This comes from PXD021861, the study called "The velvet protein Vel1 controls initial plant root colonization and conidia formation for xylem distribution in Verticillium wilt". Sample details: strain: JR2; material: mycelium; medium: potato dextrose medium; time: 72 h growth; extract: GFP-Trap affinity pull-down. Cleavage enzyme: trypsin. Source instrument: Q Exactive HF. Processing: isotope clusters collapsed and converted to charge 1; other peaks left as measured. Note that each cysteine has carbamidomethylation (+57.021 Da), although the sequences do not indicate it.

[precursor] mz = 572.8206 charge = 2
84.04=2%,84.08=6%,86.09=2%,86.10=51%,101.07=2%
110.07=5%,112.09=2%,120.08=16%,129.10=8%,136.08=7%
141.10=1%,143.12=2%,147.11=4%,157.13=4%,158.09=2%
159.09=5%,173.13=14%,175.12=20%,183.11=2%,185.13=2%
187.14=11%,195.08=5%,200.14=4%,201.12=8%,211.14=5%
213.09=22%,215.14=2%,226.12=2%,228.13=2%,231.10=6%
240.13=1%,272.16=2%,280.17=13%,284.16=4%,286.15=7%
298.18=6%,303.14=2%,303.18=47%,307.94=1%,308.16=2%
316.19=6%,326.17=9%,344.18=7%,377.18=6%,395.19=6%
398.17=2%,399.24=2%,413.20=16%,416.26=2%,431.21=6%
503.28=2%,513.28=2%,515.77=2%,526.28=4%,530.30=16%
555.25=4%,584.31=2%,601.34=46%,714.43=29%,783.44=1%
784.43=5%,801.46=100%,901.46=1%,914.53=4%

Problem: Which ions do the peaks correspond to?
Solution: 84.04 imm(Q-NH3), 86.10 imm(L/I), 101.07 imm(Q), 112.09 imm(R-NH3), 157.13 int(LA-CO), 158.09 y1-NH3, 173.13 int(IS-CO), 175.12 y1, 183.11 int(IS-H2O), 185.13 int(LA), 187.14 int(TI-CO), 200.14 int(NL-CO), 201.12 int(IS), 213.09 b2-H2O, 215.14 int(TI), 228.13 int(NL), 231.10 b2, 272.16 int(SLA), 286.15 y2-NH3, 303.18 y2, 316.19 a3, 326.17 b3-H2O, 344.18 b3, 399.24 y3-NH3, 413.20 b4-H2O, 416.26 y3, 431.21 b4, 513.28 y4-NH3, 526.28 b5-H2O, 530.30 y4, 584.31 y5-NH3, 601.34 y5, 714.43 y6, 783.44 y7-H2O, 784.43 y7-NH3, 801.46 y7

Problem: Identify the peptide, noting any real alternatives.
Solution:
* (+42.01)-STISLANLQR (prob. 99%)